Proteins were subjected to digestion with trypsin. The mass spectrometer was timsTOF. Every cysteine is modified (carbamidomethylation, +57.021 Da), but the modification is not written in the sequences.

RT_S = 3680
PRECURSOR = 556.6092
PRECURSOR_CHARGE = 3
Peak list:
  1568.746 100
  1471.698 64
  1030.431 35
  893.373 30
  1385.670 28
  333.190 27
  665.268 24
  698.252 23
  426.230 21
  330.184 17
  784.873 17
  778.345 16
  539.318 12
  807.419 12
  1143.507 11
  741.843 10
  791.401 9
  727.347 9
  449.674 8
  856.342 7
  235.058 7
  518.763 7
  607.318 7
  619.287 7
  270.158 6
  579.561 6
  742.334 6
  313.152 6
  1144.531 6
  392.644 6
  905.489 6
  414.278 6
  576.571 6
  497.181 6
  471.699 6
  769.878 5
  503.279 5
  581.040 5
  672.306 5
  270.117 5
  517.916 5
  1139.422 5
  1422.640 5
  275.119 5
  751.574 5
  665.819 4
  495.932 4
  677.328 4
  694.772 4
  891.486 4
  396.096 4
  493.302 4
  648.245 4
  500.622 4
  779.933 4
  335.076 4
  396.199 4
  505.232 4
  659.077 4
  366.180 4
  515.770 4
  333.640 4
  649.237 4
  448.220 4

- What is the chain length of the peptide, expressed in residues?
  Peptide length = 15 residues.

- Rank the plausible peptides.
  VPSGALIHDICGDWK 99%

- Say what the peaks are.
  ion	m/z
y2	333.190
int PSGAL	426.230
y3	448.220
y4	505.232
int PSGALI	539.318
y5-NH3	648.245
y5	665.268
y13-H2O++	727.347
y6	778.345
y14++	784.873
y7	893.373
y8	1030.431
y9	1143.507
y13	1471.698
y14	1568.746

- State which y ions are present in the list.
  y2, y3, y4, y5, y6, y7, y8, y9, y13 and y14.